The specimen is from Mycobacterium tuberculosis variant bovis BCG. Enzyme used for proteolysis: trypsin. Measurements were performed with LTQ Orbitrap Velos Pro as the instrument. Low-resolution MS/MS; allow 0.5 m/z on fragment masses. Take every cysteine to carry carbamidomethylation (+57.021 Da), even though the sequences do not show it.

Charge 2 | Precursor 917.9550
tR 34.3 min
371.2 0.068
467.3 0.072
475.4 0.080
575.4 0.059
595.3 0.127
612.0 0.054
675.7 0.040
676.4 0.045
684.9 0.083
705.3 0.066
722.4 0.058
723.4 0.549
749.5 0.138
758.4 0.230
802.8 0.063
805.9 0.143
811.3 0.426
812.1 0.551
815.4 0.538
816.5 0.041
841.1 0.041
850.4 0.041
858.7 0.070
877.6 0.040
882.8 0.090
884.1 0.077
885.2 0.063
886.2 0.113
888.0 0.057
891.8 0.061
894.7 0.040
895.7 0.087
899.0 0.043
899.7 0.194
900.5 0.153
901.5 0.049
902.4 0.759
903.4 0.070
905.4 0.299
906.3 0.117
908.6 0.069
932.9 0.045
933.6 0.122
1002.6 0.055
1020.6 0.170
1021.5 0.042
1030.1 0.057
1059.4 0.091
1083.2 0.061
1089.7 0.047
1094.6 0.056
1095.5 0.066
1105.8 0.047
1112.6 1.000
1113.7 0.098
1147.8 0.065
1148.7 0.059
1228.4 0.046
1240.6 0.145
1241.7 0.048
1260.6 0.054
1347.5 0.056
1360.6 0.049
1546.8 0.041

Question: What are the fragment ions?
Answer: 475.4 is y3+, 758.4 is y6+, 815.4 is y7+, 902.4 is y8+, 1112.6 is y10+, 1240.6 is y11+, 684.9 is y12++, 749.5 is y13++, 805.9 is y14++, 467.3 is b4+, 595.3 is b5+, 723.4 is b6+, 933.6 is b8+, 1020.6 is b9+, 1360.6 is b13+, 1546.8 is b14+, 1094.6 is y10-H2O+, 1095.5 is y10-NH3+, 705.3 is b6-H2O+, 1002.6 is b9-H2O+, 816.5 is y7+ M+1, 903.4 is y8+ M+1, 1021.5 is b9+ M+1, 1113.7 is y10+ M+1, 1241.7 is y11+ M+1

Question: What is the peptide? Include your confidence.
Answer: {"(pyro)-QILEQQPISGPGEWNR": 0.99}

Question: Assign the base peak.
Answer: m/z 1112.6 is assigned as y10+, that is, the last 10 residues (PISGPGEWNR), charge 1+.

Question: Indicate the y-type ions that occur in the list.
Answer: y3, y6, y7, y8, y10, y11, y12, y13 and y14.